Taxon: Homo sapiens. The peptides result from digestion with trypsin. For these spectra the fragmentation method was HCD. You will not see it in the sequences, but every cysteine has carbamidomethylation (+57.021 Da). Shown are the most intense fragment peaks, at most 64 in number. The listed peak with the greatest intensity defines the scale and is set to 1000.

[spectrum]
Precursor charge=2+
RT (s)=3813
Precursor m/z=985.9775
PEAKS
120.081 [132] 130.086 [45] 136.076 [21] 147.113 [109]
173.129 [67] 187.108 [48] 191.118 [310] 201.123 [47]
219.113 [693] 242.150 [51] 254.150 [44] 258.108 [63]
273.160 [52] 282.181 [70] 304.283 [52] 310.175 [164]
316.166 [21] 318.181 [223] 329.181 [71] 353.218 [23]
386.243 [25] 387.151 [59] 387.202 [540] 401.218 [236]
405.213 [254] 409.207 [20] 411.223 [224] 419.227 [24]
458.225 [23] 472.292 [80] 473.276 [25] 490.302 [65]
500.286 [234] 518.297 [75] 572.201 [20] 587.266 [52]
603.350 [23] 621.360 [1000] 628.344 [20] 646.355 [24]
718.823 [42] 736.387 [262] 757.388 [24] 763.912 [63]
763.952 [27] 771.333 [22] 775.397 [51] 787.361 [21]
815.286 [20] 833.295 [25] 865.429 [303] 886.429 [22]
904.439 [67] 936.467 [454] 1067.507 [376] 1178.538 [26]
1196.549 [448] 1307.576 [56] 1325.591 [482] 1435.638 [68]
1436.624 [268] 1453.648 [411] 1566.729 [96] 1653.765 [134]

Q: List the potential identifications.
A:
  AFVSIQEEMAEDPLTYK, very strong

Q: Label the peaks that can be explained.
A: [(120.081, "imm F"), (130.086, "y1-NH3"), (136.076, "imm Y"), (147.113, "y1"), (173.129, "internal SI-CO"), (187.108, "internal VS"), (191.118, "a2"), (201.123, "internal SI"), (219.113, "b2"), (242.150, "internal IQ"), (258.108, "internal QE"), (310.175, "y2"), (318.181, "b3"), (329.181, "internal SIQ"), (387.151, "internal QEE"), (387.202, "b4-H2O"), (405.213, "b4"), (411.223, "y3"), (458.225, "internal SIQE"), (490.302, "a5"), (500.286, "b5-H2O"), (518.297, "b5"), (603.350, "y5-H2O"), (621.360, "y5"), (628.344, "b6-H2O"), (646.355, "b6"), (736.387, "y6"), (757.388, "b7-H2O"), (775.397, "b7"), (865.429, "y7"), (886.429, "b8-H2O"), (904.439, "b8"), (936.467, "y8"), (1067.507, "y9"), (1178.538, "y10-H2O"), (1196.549, "y10"), (1307.576, "y11-H2O"), (1325.591, "y11"), (1435.638, "y12-H2O"), (1436.624, "y12-NH3"), (1453.648, "y12"), (1566.729, "y13"), (1653.765, "y14")]

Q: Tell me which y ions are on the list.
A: y1, y2, y3, y5, y6, y7, y8, y9, y10, y11, y12, y13 and y14.

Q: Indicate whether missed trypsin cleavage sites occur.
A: Zero missed sites.

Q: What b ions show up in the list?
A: b2, b3, b4, b5, b6, b7 and b8.